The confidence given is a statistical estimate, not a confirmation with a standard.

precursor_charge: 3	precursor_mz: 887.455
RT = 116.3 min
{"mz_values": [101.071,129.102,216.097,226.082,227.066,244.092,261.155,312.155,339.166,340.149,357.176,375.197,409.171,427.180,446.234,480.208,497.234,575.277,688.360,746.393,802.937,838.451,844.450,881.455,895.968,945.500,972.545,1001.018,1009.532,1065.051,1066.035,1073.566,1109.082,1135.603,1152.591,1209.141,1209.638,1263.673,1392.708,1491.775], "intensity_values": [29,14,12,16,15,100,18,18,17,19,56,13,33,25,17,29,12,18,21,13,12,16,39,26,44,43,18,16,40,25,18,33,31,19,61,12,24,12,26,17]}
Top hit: QDISAQQVDALVEQYKGVIEANGGK (99%)
Modified residues: none
Elemental formula: C114H186N32O41
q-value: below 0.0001
Precursor neutral mass: 2659.343 Da
Residues whose order the peaks leave open: Q1-D2, G17-V18, G23-K25
What each peak is:
101.071,a1
129.102,y1-H2O
216.097,a2
226.082,b2-H2O
227.066,b2-NH3
244.092,b2
261.155,y3
339.166,b3-H2O
340.149,b3-NH3
357.176,b3
375.197,y4
427.180,b4-NH3
446.234,y5
497.234,b5-H2O
575.277,y6
688.360,y7
746.393,y14^2+
802.937,y15^2+
838.451,y16^2+
844.450,y9
881.455,parent-H2O^3+
895.968,y17^2+
945.500,y18^2+
972.545,y10
1001.018,y19-NH3^2+
1009.532,y19^2+
1065.051,y20-NH3^2+
1073.566,y20^2+
1109.082,y21^2+
1135.603,y11
1152.591,y22^2+
1209.141,y23^2+
1209.638,y23^2+ isotope
1263.673,y12
1392.708,y13
1491.775,y14

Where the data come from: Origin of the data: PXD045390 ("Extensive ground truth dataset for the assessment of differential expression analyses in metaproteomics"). Protease for the digest: trypsin. Fragmentation: HCD; instrument: Orbitrap Exploris 480.